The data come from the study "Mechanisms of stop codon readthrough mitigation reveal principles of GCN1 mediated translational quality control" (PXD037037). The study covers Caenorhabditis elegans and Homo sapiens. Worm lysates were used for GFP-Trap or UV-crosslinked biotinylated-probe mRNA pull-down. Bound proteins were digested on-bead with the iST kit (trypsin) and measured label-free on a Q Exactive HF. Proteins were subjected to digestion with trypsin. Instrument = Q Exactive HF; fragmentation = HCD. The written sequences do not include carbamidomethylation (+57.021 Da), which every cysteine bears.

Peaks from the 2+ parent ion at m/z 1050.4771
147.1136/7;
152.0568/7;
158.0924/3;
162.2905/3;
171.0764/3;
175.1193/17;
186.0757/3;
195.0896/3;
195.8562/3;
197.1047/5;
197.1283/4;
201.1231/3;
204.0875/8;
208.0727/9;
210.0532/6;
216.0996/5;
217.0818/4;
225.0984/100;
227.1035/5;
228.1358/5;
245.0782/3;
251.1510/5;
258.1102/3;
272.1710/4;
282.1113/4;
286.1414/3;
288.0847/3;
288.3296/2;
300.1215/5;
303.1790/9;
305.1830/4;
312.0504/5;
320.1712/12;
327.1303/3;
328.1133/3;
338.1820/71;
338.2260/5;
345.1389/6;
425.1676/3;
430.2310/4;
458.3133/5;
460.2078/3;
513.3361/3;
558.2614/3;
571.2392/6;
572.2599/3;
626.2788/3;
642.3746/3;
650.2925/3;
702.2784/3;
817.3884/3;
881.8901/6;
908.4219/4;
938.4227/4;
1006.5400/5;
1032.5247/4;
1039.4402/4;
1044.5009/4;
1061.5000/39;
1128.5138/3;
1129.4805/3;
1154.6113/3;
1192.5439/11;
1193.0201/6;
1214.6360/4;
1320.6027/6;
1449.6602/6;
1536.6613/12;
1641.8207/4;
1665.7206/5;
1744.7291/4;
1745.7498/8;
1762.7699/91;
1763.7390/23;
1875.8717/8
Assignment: SHLPESEQMPSLNSMEQR 99%
Monoisotopic mass: 2098.9412 Da; Explained intensity: 70%; Bonds covered: 11 of 17; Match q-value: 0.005; Observed mass: 2098.940 Da; Cleavage: one end was not made by the enzyme
Ions assigned: 158.0924 -> y1-NH3+, 175.1193 -> y1+, 197.1047 -> a2+, 201.1231 -> int SL, 217.0818 -> int ES, 225.0984 -> b2+, 227.1035 -> int PE, 228.1358 -> int LN, 251.1510 -> int HL, 258.1102 -> int EQ, 303.1790 -> y2+, 320.1712 -> b3-H2O+, 327.1303 -> int SEQ-H2O, 338.1820 -> b3+, 345.1389 -> int SEQ, 571.2392 -> int PESEQ, 650.2925 -> y5+, 702.2784 -> int PESEQM, 881.8901 -> y15++, 908.4219 -> b8+, 938.4227 -> y16++, 1039.4402 -> b9+, 1061.5000 -> y9+, 1192.5439 -> y10+, 1320.6027 -> y11+, 1449.6602 -> y12+, 1536.6613 -> y13+, 1665.7206 -> y14+, 1745.7498 -> y15-NH3+, 1762.7699 -> y15+, 1875.8717 -> y16+